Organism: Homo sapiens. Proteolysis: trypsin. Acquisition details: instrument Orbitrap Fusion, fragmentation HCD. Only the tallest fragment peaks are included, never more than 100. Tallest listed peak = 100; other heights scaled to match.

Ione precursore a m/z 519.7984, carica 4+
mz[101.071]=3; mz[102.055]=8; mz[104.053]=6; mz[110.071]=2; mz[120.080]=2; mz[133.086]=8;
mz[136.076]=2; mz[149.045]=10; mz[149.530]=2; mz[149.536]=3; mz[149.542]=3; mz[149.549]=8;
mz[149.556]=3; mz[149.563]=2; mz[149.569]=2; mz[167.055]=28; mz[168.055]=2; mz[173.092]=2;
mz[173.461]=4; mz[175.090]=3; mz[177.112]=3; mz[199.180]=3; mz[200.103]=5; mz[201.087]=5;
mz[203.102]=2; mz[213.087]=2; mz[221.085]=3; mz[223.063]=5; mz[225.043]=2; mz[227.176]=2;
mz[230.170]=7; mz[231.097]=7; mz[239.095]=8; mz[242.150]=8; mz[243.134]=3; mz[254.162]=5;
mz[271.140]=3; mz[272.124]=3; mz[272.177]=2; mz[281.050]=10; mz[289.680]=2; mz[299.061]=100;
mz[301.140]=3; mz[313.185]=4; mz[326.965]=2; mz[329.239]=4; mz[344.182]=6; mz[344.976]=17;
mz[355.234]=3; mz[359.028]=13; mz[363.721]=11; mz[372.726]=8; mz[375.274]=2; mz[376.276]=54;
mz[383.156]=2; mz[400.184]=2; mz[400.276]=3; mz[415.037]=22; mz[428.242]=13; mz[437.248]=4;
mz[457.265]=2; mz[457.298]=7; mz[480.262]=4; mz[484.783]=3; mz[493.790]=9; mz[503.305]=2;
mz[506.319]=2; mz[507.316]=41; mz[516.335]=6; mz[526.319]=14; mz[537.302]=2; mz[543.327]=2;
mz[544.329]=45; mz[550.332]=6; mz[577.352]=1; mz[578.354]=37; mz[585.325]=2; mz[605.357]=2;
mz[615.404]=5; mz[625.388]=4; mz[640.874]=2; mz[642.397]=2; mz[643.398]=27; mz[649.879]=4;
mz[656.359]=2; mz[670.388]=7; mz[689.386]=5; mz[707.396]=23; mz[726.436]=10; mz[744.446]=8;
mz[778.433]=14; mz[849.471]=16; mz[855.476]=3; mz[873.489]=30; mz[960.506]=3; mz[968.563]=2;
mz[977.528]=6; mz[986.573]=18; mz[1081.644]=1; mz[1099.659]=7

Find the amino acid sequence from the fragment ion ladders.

The precursor's neutral mass is 2075.164 Da, given m/z 519.7984 and charge 4+.

Starting from water plus a proton (19.018), the y series reads from the C-terminus:
y1 376.276: +357.258 = K(+229.16)
y2 507.316: +131.040 = M
y3 578.354: +71.038 = A
y4 707.396: +129.042 = E
y5 778.433: +71.037 = A
y6 849.471: +71.038 = A
y7 977.528: +128.057 = Q
Difference between MH+ and the last y ion: 1098.64 = a gap, not read here

b ions: N-terminus first, starting mass one proton (1.007):
b1 329.239: +328.232 = V with the terminal +229.16
b2 400.276: +71.037 = A
b3 457.298: +57.022 = G
b4 544.329: +87.031 = S
b5 643.398: +99.069 = V
b6 744.446: +101.048 = T
b7 873.489: +129.043 = E
b8 986.573: +113.084 = L/I
b9 1099.659: +113.086 = L/I

Match = (tmt)-VAGSVTELIQAAEAMK(tmt), mass (calc.) = 2075.170 Da. These steps cannot tell L from I.

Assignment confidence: firm
Fragment annotation:
101.071: imm Q
102.055: imm E
104.053: imm M
173.092: AE-CO internal
199.180: LI-CO internal
200.103: QA internal
201.087: AE internal
203.102: TE-CO internal
213.087: TE-H2O internal
227.176: LI internal
230.170: intact tag
231.097: TE internal
242.150: IQ internal
243.134: EL internal
254.162: y(2)²⁺
271.140: QAA internal
272.124: AAE internal
289.680: y(3)²⁺
313.185: IQA internal
329.239: b(1)
344.182: TEL internal
355.234: LIQ internal
376.276: y(1)
400.184: QAAE internal
400.276: b(2)
457.265: TELI internal
457.298: b(3)
480.262: y(7)-H2O²⁺
507.316: y(2)
516.335: a(4)
526.319: b(4)-H2O
537.302: y(8)-NH3²⁺
544.329: b(4)
578.354: y(3)
615.404: a(5)
625.388: b(5)-H2O
643.398: b(5)
689.386: y(4)-H2O
707.396: y(4)
726.436: b(6)-H2O
744.446: b(6)
778.433: y(5)
849.471: y(6)
855.476: b(7)-H2O
873.489: b(7)
960.506: y(7)-NH3
968.563: b(8)-H2O
977.528: y(7)
986.573: b(8)
1081.644: b(9)-H2O
1099.659: b(9)